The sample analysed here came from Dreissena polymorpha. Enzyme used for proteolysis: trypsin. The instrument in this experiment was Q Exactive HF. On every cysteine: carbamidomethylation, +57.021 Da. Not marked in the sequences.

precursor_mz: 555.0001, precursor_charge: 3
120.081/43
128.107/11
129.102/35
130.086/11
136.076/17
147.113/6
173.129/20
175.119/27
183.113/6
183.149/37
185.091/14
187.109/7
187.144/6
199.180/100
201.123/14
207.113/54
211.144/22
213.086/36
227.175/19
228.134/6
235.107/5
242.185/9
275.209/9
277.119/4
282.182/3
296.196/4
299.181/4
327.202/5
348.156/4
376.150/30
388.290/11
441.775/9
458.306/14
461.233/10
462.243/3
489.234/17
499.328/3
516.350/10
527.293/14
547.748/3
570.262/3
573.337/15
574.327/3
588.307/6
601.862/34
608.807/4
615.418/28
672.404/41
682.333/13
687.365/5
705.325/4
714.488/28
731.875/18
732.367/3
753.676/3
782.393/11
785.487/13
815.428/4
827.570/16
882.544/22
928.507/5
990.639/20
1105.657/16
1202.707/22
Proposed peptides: {"LLSFPDYLVVQLKK": "secure, 99%"}
Modifications: none
Chemical formula: C81H131N17O20
Precursor error: +1.7 ppm
Intensity explained: 48%
Backbone bonds with an ion: 11 of 13
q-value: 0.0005
Protein match: ubiquitinyl hydrolase 1 (DPMN_125927, A0A9D4GZ72)
Protein positions: 667-680
Labelled peaks:
120.08	imm F
129.10	y1-H2O+
130.09	y1-NH3+
136.08	imm Y
147.11	y1+
199.18	a2+
227.18	b2+
275.21	y2+
296.20	b3-H2O+
327.20	internal VVQ
376.15	internal PDY
388.29	y3+
489.23	internal PDYL
499.33	y4-NH3+
516.35	y4+
601.86	y10++
615.42	y5+
714.49	y6+
827.57	y7+
990.64	y8+
1105.66	y9+
1202.71	y10+